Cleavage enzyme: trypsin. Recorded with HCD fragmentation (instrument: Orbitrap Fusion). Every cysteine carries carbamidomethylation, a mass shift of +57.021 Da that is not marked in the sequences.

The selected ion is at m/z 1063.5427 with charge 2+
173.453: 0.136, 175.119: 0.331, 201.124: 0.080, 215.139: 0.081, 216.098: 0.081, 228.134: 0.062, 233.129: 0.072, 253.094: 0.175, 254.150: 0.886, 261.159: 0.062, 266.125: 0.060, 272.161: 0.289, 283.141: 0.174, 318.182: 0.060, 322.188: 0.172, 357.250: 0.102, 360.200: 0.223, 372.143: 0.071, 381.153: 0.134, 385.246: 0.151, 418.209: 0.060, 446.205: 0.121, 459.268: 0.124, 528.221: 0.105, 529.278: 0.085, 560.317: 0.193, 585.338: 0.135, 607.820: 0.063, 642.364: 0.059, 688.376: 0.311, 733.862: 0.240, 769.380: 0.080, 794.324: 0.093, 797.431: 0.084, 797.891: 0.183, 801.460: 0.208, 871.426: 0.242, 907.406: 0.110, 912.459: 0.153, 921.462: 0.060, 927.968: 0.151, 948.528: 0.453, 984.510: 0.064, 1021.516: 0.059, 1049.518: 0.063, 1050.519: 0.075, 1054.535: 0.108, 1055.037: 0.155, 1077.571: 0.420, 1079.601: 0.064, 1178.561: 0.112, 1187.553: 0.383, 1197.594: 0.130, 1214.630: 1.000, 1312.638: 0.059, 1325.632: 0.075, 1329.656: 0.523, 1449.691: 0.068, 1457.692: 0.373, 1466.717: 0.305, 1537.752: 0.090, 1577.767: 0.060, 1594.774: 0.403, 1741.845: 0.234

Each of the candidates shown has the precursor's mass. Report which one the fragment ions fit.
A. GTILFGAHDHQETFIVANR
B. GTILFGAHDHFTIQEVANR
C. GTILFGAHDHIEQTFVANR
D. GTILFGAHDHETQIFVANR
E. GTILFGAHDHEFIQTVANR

Pick E, GTILFGAHDHEFIQTVANR.

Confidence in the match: almost certain
Labelled peaks: 175.119 = y1 | 360.200 = y3 | 459.268 = y4 | 560.317 = y5 | 688.376 = y6 | 801.460 = y7 | 948.528 = y8 | 1077.571 = y9 | 1214.630 = y10 | 607.820 = y10^2 | 1329.656 = y11 | 1466.717 = y12 | 733.862 = y12^2 | 1537.752 = y13 | 769.380 = y13^2 | 1594.774 = y14 | 797.891 = y14^2 | 1741.845 = y15 | 871.426 = y15^2 | 927.968 = y16^2 | 984.510 = y17^2 | 272.161 = b3 | 385.246 = b4 | 797.431 = b8 | 912.459 = b9 | 1049.518 = b10 | 1178.561 = b11 | 1325.632 = b12 | 1197.594 = y10-17 | 1312.638 = y11-17 | 1449.691 = y12-17 | 254.150 = b3-18 | 642.364 = b7-18 | 357.250 = a4 | 1054.535 = precursor-18^2 | 1055.037 = precursor-17^2 | 201.124 = internal TV | 215.139 = internal TI | 253.094 = internal HD | 261.159 = internal LF | 266.125 = internal GAH | 318.182 = internal LFG | 381.153 = internal GAHD | 1050.519 = b10 isotope